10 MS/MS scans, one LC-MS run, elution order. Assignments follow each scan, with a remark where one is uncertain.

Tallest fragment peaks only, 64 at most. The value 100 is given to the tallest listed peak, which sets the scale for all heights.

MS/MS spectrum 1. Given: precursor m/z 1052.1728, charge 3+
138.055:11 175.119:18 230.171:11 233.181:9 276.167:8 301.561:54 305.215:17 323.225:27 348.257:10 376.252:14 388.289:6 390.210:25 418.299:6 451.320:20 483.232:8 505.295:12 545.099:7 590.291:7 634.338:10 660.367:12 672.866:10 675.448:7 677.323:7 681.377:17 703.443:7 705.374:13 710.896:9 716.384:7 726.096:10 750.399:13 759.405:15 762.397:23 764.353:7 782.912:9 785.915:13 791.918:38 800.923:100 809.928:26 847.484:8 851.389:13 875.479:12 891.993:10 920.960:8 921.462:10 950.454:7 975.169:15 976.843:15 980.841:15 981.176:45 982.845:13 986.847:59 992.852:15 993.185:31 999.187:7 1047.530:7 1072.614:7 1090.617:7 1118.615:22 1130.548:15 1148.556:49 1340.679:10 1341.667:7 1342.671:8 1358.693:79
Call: [TMTpro]-LREQGTESRSS[Phospho]T[Phospho]PLPTVSSSAENTR - 70% / [TMTpro]-LREQGTESRS[Phospho]ST[Phospho]PLPTVSSSAENTR - 15% / something unlisted - 15%
Too few site-determining ions to place the modification firmly.
Measured neutral mass: 3153.497 Da
Interpreted peaks for the leading candidate:
  1358.69 y13
  1148.56 y11
  390.21 y3
  1118.62 b7
  175.12 y1
  305.22 intact tag
  681.38 b9 2+
  1130.55 y11-H2O
  759.41 b11-H3PO4 2+
  851.39 y8
  672.87 b9-NH3 2+
  1340.68 y13-H2O
  276.17 y2
  1342.67 y13-NH3 isotope
  716.38 b10-NH3 2+
  703.44 b3
  1090.62 a7
  590.29 y5
  675.45 a3
  677.32 y6
  1341.67 y13-NH3
  764.35 y7
  950.45 y9
  418.30 b1

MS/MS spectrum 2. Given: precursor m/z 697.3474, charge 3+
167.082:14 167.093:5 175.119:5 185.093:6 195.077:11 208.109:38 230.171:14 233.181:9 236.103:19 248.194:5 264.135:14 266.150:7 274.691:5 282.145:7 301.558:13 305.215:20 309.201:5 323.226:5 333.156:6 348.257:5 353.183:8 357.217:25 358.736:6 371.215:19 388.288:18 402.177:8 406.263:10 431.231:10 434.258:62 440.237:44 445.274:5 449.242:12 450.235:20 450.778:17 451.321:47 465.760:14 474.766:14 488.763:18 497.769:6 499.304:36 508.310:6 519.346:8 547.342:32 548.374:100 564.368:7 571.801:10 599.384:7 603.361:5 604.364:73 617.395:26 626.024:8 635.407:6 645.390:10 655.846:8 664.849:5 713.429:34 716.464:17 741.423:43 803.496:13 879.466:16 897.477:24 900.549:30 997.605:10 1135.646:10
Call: [TMTpro]-EIGHSS[Phospho]PPSVS[Phospho]PK[TMTpro] - 80% / [TMTpro]-EIGHS[Phospho]SPPSVS[Phospho]PK[TMTpro] - 20%
Too few site-determining ions to place the modification firmly.
Measured neutral mass: 2089.020 Da
Interpreted peaks for the leading candidate:
  548.37 y2
  604.36 b3
  434.26 b1
  451.32 y1
  741.42 b4
  499.30 y7-H3PO4 2+
  713.43 a4
  547.34 b2
  900.55 y6-H3PO4
  617.40 y3-H3PO4
  897.48 b6-H3PO4
  305.22 intact tag
  371.22 b4 2+
  450.78 y6-H3PO4 2+
  716.46 y4-H3PO4
  167.08 internal PS-H2O
  264.14 internal PPS-H2O
  803.50 y5-H3PO4
  449.24 b6-H3PO4 2+
  406.26 a1
  997.61 y7-H3PO4
  519.35 a2
  282.15 internal PPS
  497.77 b7-H3PO4 2+
  358.74 y4-H3PO4 2+
  185.09 internal PS
  274.69 y2 2+
  309.20 y3-H3PO4 2+

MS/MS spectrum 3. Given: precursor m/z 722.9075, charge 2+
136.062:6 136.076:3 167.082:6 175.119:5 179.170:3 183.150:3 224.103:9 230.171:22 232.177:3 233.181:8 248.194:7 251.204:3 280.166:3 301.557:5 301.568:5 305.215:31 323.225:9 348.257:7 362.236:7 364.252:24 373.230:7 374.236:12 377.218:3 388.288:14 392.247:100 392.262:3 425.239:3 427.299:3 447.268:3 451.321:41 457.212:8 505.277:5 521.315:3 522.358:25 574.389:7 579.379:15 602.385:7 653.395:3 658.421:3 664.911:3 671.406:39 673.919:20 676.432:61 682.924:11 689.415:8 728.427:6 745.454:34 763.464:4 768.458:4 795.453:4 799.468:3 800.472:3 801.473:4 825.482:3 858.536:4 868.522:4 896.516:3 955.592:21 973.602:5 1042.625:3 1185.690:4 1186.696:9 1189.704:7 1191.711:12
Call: [TMTpro]-SPLS[Phospho]PGAK[TMTpro] - 99%
PTMs: a TMTpro tag on the N-terminus, phosphorylation on S4 and a TMTpro tag on K8
Formula: C49[13C]14H108N11[15N]4O20P
Intensity explained: 63%
Measured neutral mass: 1443.800 Da
Interpreted peaks:
  392.25 b1
  676.43 y4
  451.32 y1
  671.41 b4-H3PO4
  745.45 y5-H3PO4
  305.22 intact tag
  522.36 y2
  364.25 a1
  955.59 y7-H3PO4
  673.92 parent-H3PO4 2+
  579.38 y3
  574.39 a3
  602.39 b3
  373.23 y5-H3PO4 2+
  768.46 b5-H3PO4
  858.54 y6-H3PO4
  896.52 b7-H3PO4
  658.42 y4-H2O
  825.48 b6-H3PO4

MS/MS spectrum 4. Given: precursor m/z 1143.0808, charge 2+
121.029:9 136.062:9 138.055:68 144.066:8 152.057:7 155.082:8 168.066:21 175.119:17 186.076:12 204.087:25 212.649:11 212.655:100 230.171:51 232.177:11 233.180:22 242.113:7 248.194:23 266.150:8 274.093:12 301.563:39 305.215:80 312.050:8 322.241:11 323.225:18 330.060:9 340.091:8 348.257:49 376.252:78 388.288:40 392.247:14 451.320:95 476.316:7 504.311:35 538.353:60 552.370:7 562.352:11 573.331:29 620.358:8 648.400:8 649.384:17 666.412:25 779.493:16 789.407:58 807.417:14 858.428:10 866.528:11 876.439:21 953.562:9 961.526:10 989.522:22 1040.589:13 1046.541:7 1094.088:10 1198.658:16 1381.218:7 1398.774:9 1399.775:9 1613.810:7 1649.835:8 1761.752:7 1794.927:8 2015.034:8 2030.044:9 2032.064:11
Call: [TMTpro]-AQS[Phospho]TDSLGTSSSLQSK[TMTpro] - 65% / [TMTpro]-AQSTDS[Phospho]LGTSSSLQSK[TMTpro] - 25% / [TMTpro]-AQST[Phospho]DSLGTSSSLQSK[TMTpro] - 10%
Too few site-determining ions to place the modification firmly.
Measured neutral mass: 2284.147 Da
Interpreted peaks for the leading candidate:
  451.32 y1
  305.22 intact tag
  376.25 b1
  538.35 y2
  789.41 b5-H3PO4
  348.26 a1
  504.31 b2
  573.33 b3-H3PO4
  666.41 y3
  989.52 b7-H3PO4
  876.44 b6-H3PO4
  649.38 y3-NH3
  1198.66 y9
  779.49 y4
  1040.59 y7
  866.53 y5
  1094.09 parent-H3PO4 2+
  1399.78 y11 isotope
  953.56 y6
  1398.77 y11
  648.40 y3-H2O
  1649.84 b14-H3PO4
  476.32 a2
  1046.54 b8-H3PO4

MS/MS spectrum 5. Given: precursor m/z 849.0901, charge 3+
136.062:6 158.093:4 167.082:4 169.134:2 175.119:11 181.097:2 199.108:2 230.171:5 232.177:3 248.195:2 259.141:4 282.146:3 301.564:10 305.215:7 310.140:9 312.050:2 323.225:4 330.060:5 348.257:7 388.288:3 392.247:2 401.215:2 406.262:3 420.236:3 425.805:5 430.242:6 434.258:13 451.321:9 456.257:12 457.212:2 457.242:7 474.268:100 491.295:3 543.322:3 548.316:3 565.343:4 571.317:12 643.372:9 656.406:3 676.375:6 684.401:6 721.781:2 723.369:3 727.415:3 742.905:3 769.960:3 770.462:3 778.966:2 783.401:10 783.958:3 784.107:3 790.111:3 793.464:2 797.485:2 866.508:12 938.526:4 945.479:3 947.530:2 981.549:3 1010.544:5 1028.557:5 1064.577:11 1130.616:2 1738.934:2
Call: [TMTpro]-EHLLS[Phospho]PPRS[Phospho]PALPPDPTTR - 99%
PTMs: a TMTpro tag on the N-terminus, phosphorylation on S5 and phosphorylation on S9
Formula: C100[13C]7H176N28[15N]2O37P2
Intensity explained: 58%
Measured neutral mass: 2544.248 Da
Interpreted peaks:
  474.27 y4
  434.26 b1
  866.51 b5-H3PO4
  571.32 b2
  456.26 y4-H2O
  175.12 y1
  1064.58 y10
  783.40 y7
  310.14 internal PPD
  457.24 y4-NH3
  305.22 intact tag
  684.40 b3
  158.09 y1-NH3
  259.14 y2-NH3
  543.32 a2
  656.41 a3
  406.26 a1
  199.11 internal PT
  797.49 b4
  181.10 internal PT-H2O

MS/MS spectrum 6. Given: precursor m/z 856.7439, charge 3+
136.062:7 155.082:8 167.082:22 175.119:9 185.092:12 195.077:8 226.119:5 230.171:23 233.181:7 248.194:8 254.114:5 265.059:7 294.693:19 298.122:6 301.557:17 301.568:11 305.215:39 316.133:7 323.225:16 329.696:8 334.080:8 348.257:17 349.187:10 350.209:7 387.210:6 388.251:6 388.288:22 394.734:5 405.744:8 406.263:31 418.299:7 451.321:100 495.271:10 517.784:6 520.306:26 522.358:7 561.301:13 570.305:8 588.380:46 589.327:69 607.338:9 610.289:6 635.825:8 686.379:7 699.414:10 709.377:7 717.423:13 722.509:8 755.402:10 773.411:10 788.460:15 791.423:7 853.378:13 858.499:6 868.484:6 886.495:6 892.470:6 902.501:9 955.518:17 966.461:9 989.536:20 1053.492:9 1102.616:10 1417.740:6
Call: [TMTpro]-TNS[Phospho]PSIS[Phospho]PSMLSNAEHK[TMTpro] - 95%
PTMs: a TMTpro tag on the N-terminus, phosphorylation on S3, phosphorylation on S7 and a TMTpro tag on K17
Formula: C90[13C]14H174N24[15N]4O40P2S
Intensity explained: 63%
Measured neutral mass: 2567.210 Da
Interpreted peaks:
  451.32 y1
  589.33 b3-H3PO4
  588.38 y2
  305.22 intact tag
  406.26 b1
  520.31 b2
  167.08 internal PS-H2O
  989.54 y6
  294.69 y2 2+
  788.46 y4
  853.38 b5-H2O
  717.42 y3
  185.09 internal PS
  699.41 y3-H2O
  773.41 b5-H3PO4
  495.27 y6 2+
  1102.62 y7
  966.46 b6-H2O
  1053.49 b7-H3PO4
  902.50 y5
  686.38 b4-H3PO4
  709.38 y10 2+
  316.13 internal PSM
  265.06 internal S[Phospho]P
  350.21 y3-H2O 2+
  892.47 y14-H3PO4 2+
  886.50 b6-H3PO4
  1417.74 y10
  298.12 internal PSM-H2O
  394.73 y4 2+

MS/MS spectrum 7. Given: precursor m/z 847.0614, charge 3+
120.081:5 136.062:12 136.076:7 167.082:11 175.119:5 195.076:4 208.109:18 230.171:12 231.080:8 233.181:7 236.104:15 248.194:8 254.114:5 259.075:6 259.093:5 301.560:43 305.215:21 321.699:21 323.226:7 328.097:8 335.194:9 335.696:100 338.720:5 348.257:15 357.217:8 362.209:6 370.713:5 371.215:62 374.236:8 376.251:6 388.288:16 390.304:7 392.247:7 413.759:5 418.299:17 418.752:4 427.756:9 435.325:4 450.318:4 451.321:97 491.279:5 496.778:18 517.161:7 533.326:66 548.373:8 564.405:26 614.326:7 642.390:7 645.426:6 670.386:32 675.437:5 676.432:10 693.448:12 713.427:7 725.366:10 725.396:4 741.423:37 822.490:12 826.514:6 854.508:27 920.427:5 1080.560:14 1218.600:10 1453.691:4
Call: [+304.2071]-LDHALSS[+79.9663]PSS[+79.9663]PC[+58.0055]EEIK[+304.2071] - 45% / [+304.2071]-LDHALS[+79.9663]S[+79.9663]PSSPC[+58.0055]EEIK[+304.2071] - 10% / [+304.2071]-LDHALSS[+79.9663]PS[+79.9663]SPC[+58.0055]EEIK[+304.2071] - 10% / [+304.2071]-LDHALS[+79.9663]SPSS[+79.9663]PC[+58.0055]EEIK[+304.2071] - 10% / something unlisted - 25%
Too few site-determining ions to place the modification firmly.
Measured neutral mass: 2538.162 Da
Interpreted peaks for the leading candidate:
  335.70 b3 2+
  451.32 y1
  533.33 b2
  371.22 b4 2+
  741.42 b4
  670.39 b3
  854.51 b5
  564.41 y2
  305.22 intact tag
  418.30 b1
  1080.56 y6
  693.45 y3
  822.49 y4
  427.76 b5 2+
  231.08 internal PC[+58.0055]-CO
  390.30 a1
  713.43 a4
  642.39 a3
  517.16 internal PC[+58.0055]EE
  362.21 b4-H2O 2+
  259.08 internal PC[+58.0055]
  826.51 a5
  675.44 y3-H2O
  259.09 internal EE
  418.75 b5-H2O 2+

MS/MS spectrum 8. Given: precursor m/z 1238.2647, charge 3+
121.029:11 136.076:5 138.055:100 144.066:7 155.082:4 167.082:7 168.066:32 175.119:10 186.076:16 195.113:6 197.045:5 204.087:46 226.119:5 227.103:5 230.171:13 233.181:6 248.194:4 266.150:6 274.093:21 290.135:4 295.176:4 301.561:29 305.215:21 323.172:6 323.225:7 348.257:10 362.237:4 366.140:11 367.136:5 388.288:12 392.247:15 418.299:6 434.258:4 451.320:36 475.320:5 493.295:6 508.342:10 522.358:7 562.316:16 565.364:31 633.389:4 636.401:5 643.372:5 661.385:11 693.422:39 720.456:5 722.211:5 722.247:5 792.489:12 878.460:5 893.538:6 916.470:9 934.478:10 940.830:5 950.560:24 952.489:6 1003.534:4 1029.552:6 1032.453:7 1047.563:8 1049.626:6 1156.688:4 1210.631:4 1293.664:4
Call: [TMTpro]-STS[Phospho]VSGEIYTLEHNDGSQSDTAVGTVGAGGK[TMTpro] - 65% / [TMTpro]-STSVS[Phospho]GEIYTLEHNDGSQSDTAVGTVGAGGK[TMTpro] - 30%
Too few site-determining ions to place the modification firmly.
Measured neutral mass: 3711.772 Da
Interpreted peaks for the leading candidate:
  693.42 y5
  451.32 y1
  565.36 y3
  950.56 y8
  305.22 intact tag
  562.32 b3-H3PO4
  392.25 b1
  792.49 y6
  661.39 b4-H3PO4
  508.34 y2
  934.48 b7-H3PO4
  1047.56 b8-H3PO4
  1032.45 b7
  893.54 y7
  1049.63 y9
  493.30 b2
  136.08 Imm-Y
  636.40 y4
  367.14 internal HND
  1210.63 b9-H3PO4

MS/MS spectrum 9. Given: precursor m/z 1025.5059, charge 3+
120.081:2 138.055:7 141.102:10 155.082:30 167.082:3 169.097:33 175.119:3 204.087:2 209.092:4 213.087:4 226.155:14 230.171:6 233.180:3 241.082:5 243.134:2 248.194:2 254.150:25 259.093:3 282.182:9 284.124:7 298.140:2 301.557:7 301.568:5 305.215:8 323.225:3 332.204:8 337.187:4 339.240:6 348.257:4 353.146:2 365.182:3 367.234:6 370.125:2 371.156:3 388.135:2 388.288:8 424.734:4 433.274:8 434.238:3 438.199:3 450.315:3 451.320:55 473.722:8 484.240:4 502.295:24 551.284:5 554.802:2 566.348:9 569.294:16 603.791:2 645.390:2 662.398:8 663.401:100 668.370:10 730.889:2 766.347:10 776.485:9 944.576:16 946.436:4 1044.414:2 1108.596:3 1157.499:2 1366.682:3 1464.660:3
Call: [TMTpro]-QS[Phospho]PS[Phospho]PTLEEEPGVLSDPALPDK[TMTpro] - 90%
PTMs: a TMTpro tag on the N-terminus, phosphorylation on S2, phosphorylation on S4 and a TMTpro tag on K22
Formula: C116[13C]14H212N26[15N]4O50P2
Intensity explained: 73%
Measured neutral mass: 3073.496 Da
Interpreted peaks:
  663.40 y3
  451.32 y1
  169.10 internal PA
  155.08 internal PG
  254.15 internal PGV
  502.30 b2-H3PO4
  944.58 y6
  569.29 internal PGVLSD
  141.10 internal PA-CO
  766.35 b4-H3PO4
  776.49 y4
  566.35 y2
  282.18 internal PAL
  305.22 intact tag
  433.27 b1
  332.20 y3 2+
  284.12 internal EPG
  367.23 internal PGVL
  241.08 internal EE-H2O
  213.09 internal DP
  259.09 internal EE
  371.16 internal SDPA
  1464.66 b10-H3PO4
  645.39 y3-H2O
  1044.41 b6-H2O
  243.13 internal LE
  388.14 internal EEE
  1157.50 b7-H2O
  370.13 internal EEE-H2O

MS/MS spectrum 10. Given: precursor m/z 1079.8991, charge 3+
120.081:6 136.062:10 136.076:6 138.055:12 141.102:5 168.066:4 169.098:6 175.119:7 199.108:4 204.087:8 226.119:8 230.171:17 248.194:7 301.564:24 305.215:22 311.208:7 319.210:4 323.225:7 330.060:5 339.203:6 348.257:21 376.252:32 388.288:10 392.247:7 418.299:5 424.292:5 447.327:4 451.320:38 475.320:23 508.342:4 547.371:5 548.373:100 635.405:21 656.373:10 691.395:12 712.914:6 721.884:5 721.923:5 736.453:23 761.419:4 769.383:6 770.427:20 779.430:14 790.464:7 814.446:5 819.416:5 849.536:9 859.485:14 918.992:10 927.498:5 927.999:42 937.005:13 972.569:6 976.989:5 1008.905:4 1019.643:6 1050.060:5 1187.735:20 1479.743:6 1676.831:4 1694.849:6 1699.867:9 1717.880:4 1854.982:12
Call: [TMTpro]-AVSEVS[Phospho]INRSLDS[Phospho]LDPAGLLTSPK[TMTpro] - 70% / [TMTpro]-AVSEVSINRS[Phospho]LDS[Phospho]LDPAGLLTSPK[TMTpro] - 15% / [TMTpro]-AVSEVS[Phospho]INRS[Phospho]LDSLDPAGLLTSPK[TMTpro] - 15%
Too few site-determining ions to place the modification firmly.
Measured neutral mass: 3236.675 Da
Interpreted peaks for the leading candidate:
  548.37 y2
  451.32 y1
  376.25 b1
  475.32 b2
  736.45 y4
  305.22 intact tag
  635.41 y3
  348.26 a1
  1187.74 y9
  779.43 b12-H3PO4 2+
  859.49 b6-H3PO4
  691.40 b4
  849.54 y5
  226.12 internal PAG
  790.46 b5
  169.10 internal PA
  339.20 internal PAGL
  1019.64 y7
  972.57 b7-H3PO4
  141.10 internal PA-CO
  819.42 b12-H2O 2+
  976.99 b15-H3PO4 2+
  721.92 b11-H3PO4 2+
  447.33 a2

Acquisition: The specimen is from Mus musculus. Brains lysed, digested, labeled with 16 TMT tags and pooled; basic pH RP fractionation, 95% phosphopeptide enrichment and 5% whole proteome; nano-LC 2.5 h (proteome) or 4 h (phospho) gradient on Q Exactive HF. The digestion used trypsin. Instrument: Q Exactive HF (fragmentation by HCD).